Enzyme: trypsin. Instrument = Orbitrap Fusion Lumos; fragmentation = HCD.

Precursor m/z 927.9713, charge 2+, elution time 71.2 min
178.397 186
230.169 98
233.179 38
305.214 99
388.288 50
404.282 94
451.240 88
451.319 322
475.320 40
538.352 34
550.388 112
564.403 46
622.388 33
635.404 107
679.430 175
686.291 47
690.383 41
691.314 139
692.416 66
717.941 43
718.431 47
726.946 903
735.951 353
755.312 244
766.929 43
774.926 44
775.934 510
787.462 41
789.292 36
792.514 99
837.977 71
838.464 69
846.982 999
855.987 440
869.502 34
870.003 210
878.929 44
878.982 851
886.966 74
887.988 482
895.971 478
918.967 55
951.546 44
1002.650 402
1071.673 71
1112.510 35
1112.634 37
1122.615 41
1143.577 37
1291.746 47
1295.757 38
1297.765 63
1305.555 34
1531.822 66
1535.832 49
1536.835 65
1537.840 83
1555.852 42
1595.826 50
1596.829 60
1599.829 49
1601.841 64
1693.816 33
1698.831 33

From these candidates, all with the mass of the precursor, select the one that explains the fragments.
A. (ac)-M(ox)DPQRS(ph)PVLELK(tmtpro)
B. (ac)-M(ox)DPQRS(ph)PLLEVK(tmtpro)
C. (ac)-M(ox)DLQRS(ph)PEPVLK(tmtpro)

The answer is B, (ac)-M(ox)DPQRS(ph)PLLEVK(tmtpro). Series b and y, matched ions: 5 for A, 8 for B and 3 for C.

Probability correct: 99%
Labelled peaks: cleaved tag 305.214, y1+ 451.319, y2+ 550.388, y3+ 679.430, b5+ 686.291, y10-H3PO4++ 726.946, b6-H3PO4+ 755.312, y10-H2O++ 766.929, y10++ 775.934, b6-CH4SO+ 789.292, y4+ 792.514, precursor-H3PO4++ 878.982, precursor-CH4SO++ 895.971, precursor-H2O++ 918.967, y6+ 1002.650, y7-H3PO4+ 1071.673, b9-CH4SO+ 1112.510, b10+ 1305.555